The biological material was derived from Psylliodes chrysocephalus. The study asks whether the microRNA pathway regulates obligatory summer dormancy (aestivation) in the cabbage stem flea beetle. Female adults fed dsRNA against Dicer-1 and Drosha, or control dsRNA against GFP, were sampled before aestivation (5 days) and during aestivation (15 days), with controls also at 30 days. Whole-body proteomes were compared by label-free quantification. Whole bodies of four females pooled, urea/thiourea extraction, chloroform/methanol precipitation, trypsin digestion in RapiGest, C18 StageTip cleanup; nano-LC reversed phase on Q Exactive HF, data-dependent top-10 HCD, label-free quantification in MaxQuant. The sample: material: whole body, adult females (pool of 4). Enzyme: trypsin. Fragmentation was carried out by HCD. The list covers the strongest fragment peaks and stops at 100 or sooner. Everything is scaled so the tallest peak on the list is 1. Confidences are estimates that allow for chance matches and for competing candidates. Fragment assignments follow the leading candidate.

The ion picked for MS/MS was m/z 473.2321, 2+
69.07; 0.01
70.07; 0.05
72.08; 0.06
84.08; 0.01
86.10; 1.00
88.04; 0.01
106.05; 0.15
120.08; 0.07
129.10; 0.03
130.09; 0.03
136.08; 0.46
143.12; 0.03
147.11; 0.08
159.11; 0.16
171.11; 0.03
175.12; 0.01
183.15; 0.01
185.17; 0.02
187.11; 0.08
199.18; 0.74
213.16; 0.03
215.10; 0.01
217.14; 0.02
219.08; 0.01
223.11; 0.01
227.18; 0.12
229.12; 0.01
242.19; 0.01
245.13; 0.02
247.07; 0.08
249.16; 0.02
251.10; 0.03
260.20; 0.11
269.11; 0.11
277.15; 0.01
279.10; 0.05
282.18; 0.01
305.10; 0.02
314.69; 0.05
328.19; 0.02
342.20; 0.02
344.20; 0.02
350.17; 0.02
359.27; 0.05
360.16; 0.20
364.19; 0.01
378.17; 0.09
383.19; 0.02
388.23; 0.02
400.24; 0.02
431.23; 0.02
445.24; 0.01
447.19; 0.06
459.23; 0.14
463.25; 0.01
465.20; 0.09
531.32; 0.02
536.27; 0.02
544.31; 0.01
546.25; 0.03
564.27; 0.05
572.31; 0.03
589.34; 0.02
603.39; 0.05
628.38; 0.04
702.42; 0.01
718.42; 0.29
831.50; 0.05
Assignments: 72.08 [imm V], 86.10 [imm L/I], 88.04 [y1-H2O+], 106.05 [y1+], 136.08 [imm Y], 159.11 [a2+], 185.17 [int. VI-CO], 187.11 [b2+], 213.16 [int. VI], 215.10 [int. DV], 249.16 [int. IY-CO], 251.10 [y2-H2O+], 269.11 [y2+], 277.15 [int. IY], 279.10 [int. YD], 328.19 [int. DVI], 350.17 [b3+], 364.19 [y3-H2O+], 378.17 [int. VYD], 447.19 [b4-H2O+], 463.25 [y4-H2O+], 465.20 [b4+], 536.27 [a5+], 546.25 [b5-H2O+], 564.27 [b5+]
Leading candidate: SVYDVIYS
Probability: 0.99
Lower-ranked matches: nothing close
Modified residues: none; Chemical formula: C44H64N8O15; Theoretical neutral mass: 944.4491 Da; Matched intensity: 50%; Bonds covered: 6 of 7; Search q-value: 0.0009; Protein match: D-beta-hydroxybutyrate dehydrogenase, mitochondrial (PSYICH_LOCUS14225, A0A9P0GFN1); Residues: 392-399; Taxon: Psylliodes chrysocephalus; Measured neutral mass: 944.450 Da